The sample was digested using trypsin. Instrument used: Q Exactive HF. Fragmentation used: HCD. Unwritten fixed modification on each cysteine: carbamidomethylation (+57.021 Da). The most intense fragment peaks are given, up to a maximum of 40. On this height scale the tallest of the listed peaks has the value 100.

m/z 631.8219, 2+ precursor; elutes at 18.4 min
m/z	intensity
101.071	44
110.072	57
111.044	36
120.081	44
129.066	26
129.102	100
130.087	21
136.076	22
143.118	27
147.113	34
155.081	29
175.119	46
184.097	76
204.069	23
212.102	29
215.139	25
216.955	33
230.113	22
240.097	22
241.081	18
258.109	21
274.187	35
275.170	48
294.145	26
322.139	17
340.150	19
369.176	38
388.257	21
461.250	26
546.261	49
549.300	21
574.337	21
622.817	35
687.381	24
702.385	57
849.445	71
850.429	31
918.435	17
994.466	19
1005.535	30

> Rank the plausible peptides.
QEGVFAK[Succinyl]EVR
Reliability: near certain, 99%

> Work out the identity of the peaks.
175.119	y1
274.187	y2
849.445	y6
1005.535	y8
258.109	b2
240.097	b2-H2O
241.081	b2-NH3
101.071	a1
230.113	a2
622.817	prec-H2O²⁺
120.081	Imm-F

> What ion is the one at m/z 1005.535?
Ion y8 is the peak at m/z 1005.535: the last 8 residues (GVFAKEVR), charge 1+.